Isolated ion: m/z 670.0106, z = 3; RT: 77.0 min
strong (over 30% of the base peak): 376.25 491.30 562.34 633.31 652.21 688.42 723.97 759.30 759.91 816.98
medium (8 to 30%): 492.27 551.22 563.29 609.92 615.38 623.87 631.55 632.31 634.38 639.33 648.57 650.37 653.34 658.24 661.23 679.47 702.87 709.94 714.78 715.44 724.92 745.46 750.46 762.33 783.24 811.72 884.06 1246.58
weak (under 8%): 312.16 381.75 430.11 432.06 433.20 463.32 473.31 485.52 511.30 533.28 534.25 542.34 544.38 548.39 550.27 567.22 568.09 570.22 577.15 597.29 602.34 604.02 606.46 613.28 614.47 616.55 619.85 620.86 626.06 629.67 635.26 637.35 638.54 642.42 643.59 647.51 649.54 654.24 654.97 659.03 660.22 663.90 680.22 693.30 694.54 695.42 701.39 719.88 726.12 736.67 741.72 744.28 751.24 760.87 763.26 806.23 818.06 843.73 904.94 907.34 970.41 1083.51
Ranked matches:
1. LQDNVREDLYEAADK(+229.16): 0.99
Chemical formula: C83[13C]4H139N22[15N]O31
Theoretical neutral mass: 2007.0112 Da
Explained intensity: 60%
Bonds covered: 11 of 14
From protein: Prostaglandin E synthase 2 (PTGES2, Q9H7Z7)
Organism: Homo sapiens
Neutral mass: 2007.010 Da
Peak labels:
| m/z | ion |
|---|---|
| 376.25 | y1 +K(+229.16) |
| 491.30 | y2 +D |
| 562.34 | y3 +A |
| 633.31 | y4 +A |
| 762.33 | y5 +E |
| 719.88 | y10(2+) |
| 551.22 | y12(3+) +NV |
| 884.06 | y13(2+) +D |
| 632.31 | y14(3+) +Q |
| 570.22 | b5 |
| 970.41 | b8 +RED |
| 1083.51 | b9 +L |
| 1246.58 | b10 +Y |
| 623.87 | b10(2+) |
| 688.42 | b11(2+) +E |
| 723.97 | b12(2+) +A |
| 759.30 | b13(2+) +A |
| 816.98 | b14(2+) +D |
| 473.31 | y2-18 |
| 745.46 | y5-17 |
| 679.47 | b11-18(2+) |
| 714.78 | b12-18(2+) |
| 750.46 | b13-18(2+) |
| 615.38 | y4-18 or b10-17(2+) |
| 492.27 | y2 iso1 |
| 563.29 | y3 iso1 |
| 634.38 | y4 iso1 |
| 763.26 | y5 iso1 |

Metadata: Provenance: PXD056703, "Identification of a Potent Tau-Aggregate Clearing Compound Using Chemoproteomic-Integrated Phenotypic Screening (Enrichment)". Origin (species): Homo sapiens. Recorded for this sample: strain: SH-SY5Y; material: cell lysate; extract: streptavidin enrichment of probe-labelled proteins. Enzyme: trypsin. The peptide ions were fragmented by CID; the mass spectrometer was Orbitrap Fusion Lumos. Fragment masses are of low resolution, good to about 0.5 m/z.